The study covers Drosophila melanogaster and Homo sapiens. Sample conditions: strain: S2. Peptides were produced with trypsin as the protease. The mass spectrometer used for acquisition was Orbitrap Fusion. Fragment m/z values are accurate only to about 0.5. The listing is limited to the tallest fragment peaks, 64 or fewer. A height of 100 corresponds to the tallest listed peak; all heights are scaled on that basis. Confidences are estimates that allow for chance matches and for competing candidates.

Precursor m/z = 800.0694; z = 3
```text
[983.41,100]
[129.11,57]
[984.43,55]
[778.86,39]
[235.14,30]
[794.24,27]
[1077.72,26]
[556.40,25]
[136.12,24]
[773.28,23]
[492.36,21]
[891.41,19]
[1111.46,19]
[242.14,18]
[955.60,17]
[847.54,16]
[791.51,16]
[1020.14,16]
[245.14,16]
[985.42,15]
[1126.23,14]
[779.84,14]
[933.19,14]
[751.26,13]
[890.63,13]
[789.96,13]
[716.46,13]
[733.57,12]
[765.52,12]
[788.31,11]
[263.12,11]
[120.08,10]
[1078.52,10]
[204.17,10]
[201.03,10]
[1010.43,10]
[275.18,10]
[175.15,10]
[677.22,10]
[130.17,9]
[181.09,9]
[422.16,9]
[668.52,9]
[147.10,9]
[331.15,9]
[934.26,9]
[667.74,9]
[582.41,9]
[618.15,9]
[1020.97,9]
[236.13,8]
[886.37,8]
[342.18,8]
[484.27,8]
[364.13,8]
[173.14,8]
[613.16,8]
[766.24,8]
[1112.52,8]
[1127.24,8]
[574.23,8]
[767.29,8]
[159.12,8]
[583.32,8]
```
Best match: M[Oxidation]PDEESDLLQIKPLGAGQEVGR (99%)
Mods: oxidation on M1 | Precursor mass error: +0.7 ppm | Matched intensity: 52% | Bonds covered: 16 of 21 | From protein: Cleavage and polyadenylation specificity factor 73 (Cpsf73, Q9VE51) | Protein's organism: Drosophila melanogaster | Order not shown by the fragments: L9-Q10, A16-E19, V20-G21
Assigned peaks: 175.15 = y1+, 331.15 = y3+, 716.46 = y7+, 773.28 = y8+, 886.37 = y9+, 983.41 = y10+, 492.36 = y10++, 1111.46 = y11+, 556.40 = y11++, 613.16 = y12++, 733.57 = y14++, 789.96 = y15++, 847.54 = y16++, 891.41 = y17++, 955.60 = y18++, 1020.14 = y19++, 1077.72 = y20++, 1126.23 = y21++, 751.26 = y21+++, 618.15 = b5+, 933.19 = b8+, 245.14 = b2+ or b4++, 677.22 = y13++ or a6+, 794.24 = p-H2O+++, 934.26 = b8+ M+1, 984.43 = y10+ M+1